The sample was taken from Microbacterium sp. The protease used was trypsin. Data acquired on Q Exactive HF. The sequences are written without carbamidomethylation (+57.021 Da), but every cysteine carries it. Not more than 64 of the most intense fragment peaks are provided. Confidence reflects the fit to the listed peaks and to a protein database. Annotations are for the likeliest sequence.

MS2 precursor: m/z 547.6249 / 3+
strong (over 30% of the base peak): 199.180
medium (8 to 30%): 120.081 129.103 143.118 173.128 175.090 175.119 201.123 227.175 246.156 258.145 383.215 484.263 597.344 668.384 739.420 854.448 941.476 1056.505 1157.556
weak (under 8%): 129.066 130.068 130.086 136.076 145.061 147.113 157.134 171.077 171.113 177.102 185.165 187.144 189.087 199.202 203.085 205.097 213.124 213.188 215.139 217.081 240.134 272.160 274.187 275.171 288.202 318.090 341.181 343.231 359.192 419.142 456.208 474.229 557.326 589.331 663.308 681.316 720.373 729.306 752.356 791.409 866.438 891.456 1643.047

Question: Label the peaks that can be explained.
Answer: 175.119 -> y1 +R | 246.156 -> y2 +A | 383.215 -> y3 +H | 484.263 -> y4 +T | 597.344 -> y5 +L | 668.384 -> y6 +A | 739.420 -> y7 +A | 854.448 -> y8 +D | 941.476 -> y9 +S | 1056.505 -> y10 +D | 1157.556 -> y11 +T | 227.175 -> b2 +LL | 199.180 -> a2 | 143.118 -> GL-CO internal | 145.061 -> SG internal | 171.113 -> GL internal | 173.128 -> LS-CO internal | 187.144 -> LT-CO internal | 189.087 -> TD-CO internal | 201.123 -> LS internal | 215.139 -> LT internal | 217.081 -> TD internal | 240.134 -> LSG-H2O internal | 258.145 -> LSG internal | 272.160 -> GLT internal | 359.192 -> SGLT internal | 419.142 -> TDSD internal

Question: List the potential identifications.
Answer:
1. LLSGLTDSDAALTHAR, firm

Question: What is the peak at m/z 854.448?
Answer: That's y8 at m/z 854.448, in other words the last 8 residues (DAALTHAR), charge 1+.

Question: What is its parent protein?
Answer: DNA repair protein RecN (NS220_13945, A0A147EUQ0, Microbacterium testaceum), residues 540 to 555.